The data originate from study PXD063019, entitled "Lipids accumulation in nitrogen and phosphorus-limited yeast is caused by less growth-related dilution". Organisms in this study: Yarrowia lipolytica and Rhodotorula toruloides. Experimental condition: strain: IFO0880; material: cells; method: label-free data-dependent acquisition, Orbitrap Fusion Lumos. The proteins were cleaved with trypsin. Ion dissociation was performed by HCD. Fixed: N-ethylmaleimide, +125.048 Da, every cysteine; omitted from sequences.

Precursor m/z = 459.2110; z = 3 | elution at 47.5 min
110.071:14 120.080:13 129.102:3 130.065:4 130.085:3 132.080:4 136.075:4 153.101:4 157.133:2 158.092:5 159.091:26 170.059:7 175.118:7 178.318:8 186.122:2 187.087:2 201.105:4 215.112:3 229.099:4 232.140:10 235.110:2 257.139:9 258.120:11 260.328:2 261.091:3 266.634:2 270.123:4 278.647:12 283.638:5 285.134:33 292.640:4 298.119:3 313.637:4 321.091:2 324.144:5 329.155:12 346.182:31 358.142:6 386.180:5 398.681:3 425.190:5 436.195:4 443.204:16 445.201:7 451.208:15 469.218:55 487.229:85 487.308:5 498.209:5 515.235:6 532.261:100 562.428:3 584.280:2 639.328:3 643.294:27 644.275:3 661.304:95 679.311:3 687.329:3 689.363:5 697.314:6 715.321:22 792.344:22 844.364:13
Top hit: HFTTPMEWNGR
Confidence: almost certain, 99%
Molecular formula: C61H86N18O17S | Theoretical neutral mass: 1374.6139 Da | Precursor error: -2.0 ppm | Matched intensity: 82% | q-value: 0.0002 | Precursor neutral mass: 1374.611 Da | Order not shown by the fragments: H1-F2
What each peak is: [(175.12, "y1"), (232.14, "y2"), (346.18, "y3"), (532.26, "y4"), (266.63, "y4++"), (661.30, "y5"), (792.34, "y6"), (445.20, "y7++"), (285.13, "b2"), (386.18, "b3"), (487.23, "b4"), (584.28, "b5"), (715.32, "b6"), (844.36, "b7"), (158.09, "y1-NH3"), (215.11, "y2-NH3"), (329.16, "y3-NH3"), (515.24, "y4-NH3"), (258.12, "y4-NH3++"), (643.29, "y5-H2O"), (644.28, "y5-NH3"), (436.20, "y7-H2O++"), (469.22, "b4-H2O"), (235.11, "b4-H2O++"), (283.64, "b5-H2O++"), (697.31, "b6-H2O"), (257.14, "a2"), (687.33, "a6"), (201.11, "internal PM-CO"), (229.10, "internal PM"), (261.09, "internal ME"), (358.14, "internal PME"), (110.07, "imm. H"), (120.08, "imm. F"), (159.09, "imm. W")]